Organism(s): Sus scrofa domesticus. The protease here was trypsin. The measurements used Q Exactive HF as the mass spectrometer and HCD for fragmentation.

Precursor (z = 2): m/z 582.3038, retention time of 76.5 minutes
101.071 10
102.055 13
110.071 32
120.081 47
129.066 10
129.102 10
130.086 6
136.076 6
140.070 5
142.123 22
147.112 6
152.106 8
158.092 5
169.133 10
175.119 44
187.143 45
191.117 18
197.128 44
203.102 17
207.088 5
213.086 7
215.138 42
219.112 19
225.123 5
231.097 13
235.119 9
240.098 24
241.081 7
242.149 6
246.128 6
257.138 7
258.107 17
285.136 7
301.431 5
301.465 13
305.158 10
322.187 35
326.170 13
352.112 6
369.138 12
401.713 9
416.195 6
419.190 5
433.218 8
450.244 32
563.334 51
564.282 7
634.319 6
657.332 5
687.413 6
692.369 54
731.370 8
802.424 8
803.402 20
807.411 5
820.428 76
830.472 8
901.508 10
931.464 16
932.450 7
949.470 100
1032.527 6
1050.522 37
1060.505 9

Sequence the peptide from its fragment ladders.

Precursor m/z = 582.3038, charge = 2+, neutral mass = 1162.593 Da.

The y ions, taken from the C-terminus, build up from water plus a proton (19.018):
y1 175.119: +156.101 = R
y2 322.187: +147.068 = F
y3 450.244: +128.057 = Q
y4 563.334: +113.090 = L/I
y5 692.369: +129.035 = E
y6 820.428: +128.059 = Q
y7 949.470: +129.042 = E
y8 1050.522: +101.052 = T
Beyond the last y ion, up to the whole peptide (MH+): 113.08 = L/I

The peptide LTEQELQFR is the match, with a theoretical mass of 1162.598 Da. Telling L from I takes more than these masses.

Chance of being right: 0.99
Fragment matches:
y7	949.470
y6	820.428
y5	692.369
y4	563.334
imm F	120.081
a2	187.143
b2-18	197.128
y1	175.119
b2	215.138
y8	1050.522
y2	322.187
y3	450.244
internal-EQ-18	240.098
y6-17	803.402
internal-EQ	258.107
internal-TE-28	203.102
y7-18	931.464
imm E	102.055
internal-TE	231.097
b3-18	326.170
imm Q	101.071
y2-17	305.158
y6-18^2	401.713
y3-17	433.218
y6-18	802.424
internal-TE-18	213.086
y7-17	932.450
internal-LQ	242.149
y1-17	158.092